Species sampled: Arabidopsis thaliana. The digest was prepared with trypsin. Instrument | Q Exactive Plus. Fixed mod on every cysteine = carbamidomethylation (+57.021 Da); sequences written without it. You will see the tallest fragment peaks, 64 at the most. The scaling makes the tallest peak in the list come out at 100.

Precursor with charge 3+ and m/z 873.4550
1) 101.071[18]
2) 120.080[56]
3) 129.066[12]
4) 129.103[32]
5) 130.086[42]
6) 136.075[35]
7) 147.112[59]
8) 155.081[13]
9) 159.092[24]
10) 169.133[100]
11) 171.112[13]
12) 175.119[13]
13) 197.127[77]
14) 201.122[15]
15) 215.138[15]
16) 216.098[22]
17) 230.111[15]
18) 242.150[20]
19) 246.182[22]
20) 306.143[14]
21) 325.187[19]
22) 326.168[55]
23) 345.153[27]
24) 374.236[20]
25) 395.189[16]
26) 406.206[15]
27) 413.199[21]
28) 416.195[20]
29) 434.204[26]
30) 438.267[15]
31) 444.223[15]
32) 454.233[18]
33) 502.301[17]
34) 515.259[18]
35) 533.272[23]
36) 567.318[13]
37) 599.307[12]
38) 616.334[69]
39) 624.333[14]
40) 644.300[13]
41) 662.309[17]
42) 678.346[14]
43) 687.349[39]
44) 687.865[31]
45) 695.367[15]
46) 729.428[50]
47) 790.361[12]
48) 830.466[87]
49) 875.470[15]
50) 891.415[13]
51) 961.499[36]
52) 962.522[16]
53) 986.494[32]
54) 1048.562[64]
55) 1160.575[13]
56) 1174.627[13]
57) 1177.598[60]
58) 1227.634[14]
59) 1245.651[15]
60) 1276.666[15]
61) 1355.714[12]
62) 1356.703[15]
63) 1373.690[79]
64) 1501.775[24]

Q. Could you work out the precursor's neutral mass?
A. Mass (neutral) 2617.343 Da, computed as (m/z − 1.00728) × 3.

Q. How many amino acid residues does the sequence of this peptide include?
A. A total of 26 residues.

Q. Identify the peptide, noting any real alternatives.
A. GASFAVEGATLLGAPVESMTLNQQVK (prob. 99%)

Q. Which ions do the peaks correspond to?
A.
mz,ion
101.071,a2
120.080,imm(F)
129.066,b2
129.103,y1-18
130.086,y1-17
147.112,y1
169.133,PV-28 internal
171.112,AV internal
197.127,PV internal
215.138,TL internal
216.098,b3
242.150,LGA internal
246.182,y2
306.143,ASF internal
325.187,GAPV internal
345.153,b4-18
374.236,y3
406.206,a5
416.195,b5-18
434.204,b5
502.301,y4
515.259,b6-18
533.272,b6
599.307,y5-17
616.334,y5
644.300,b7-18
662.309,b7
678.346,y12-18^2
687.349,y12^2
729.428,y6
790.361,b9
830.466,y7
891.415,b10
961.499,y8
986.494,b11-18
1048.562,y9
1160.575,y10-17
1174.627,b13
1177.598,y10
1227.634,b14-18
1245.651,b14
1276.666,y11
1355.714,y12-18
1356.703,y12-17
1373.690,y12
1501.775,y14